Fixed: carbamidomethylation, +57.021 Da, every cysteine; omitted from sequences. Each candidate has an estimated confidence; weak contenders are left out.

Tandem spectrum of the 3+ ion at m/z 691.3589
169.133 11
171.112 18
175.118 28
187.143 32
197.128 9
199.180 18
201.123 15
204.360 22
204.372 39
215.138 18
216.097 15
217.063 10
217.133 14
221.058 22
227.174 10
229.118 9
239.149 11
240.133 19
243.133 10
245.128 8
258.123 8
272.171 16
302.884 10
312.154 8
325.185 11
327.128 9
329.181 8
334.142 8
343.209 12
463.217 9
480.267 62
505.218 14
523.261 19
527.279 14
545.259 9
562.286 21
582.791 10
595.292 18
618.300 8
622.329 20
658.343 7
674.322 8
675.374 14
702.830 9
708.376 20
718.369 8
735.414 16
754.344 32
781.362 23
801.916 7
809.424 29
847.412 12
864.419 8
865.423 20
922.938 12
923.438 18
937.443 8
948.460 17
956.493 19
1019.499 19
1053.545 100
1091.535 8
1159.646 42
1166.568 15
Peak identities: y1 +R (175.118); y2 +P (272.171); y3 +A (343.209); y4 +H (480.267); y5 +D (595.292); y6 +L (708.376); y7 +T (809.424); y8 +F (956.493); y9 +P (1053.545); y9^2 (527.279); b14^2 (865.423); y10-17^2 (582.791); int(LSQ) (329.181)
Possible peptides:
1) (+43.01)-KYEVLSQQPFTLDHAPR (medium)
Observed mass: 2071.055 Da

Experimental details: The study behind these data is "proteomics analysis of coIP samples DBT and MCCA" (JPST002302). The analysed material came from Mus musculus. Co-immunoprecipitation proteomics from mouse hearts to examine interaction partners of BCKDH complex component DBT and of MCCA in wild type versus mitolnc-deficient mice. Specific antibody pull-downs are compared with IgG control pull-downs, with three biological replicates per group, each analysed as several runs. Sample details: genotype: wild type; treatment: anti-MCCA antibody pull-down. The protease here was trypsin. Note that the data were acquired on Q Exactive with HCD fragmentation.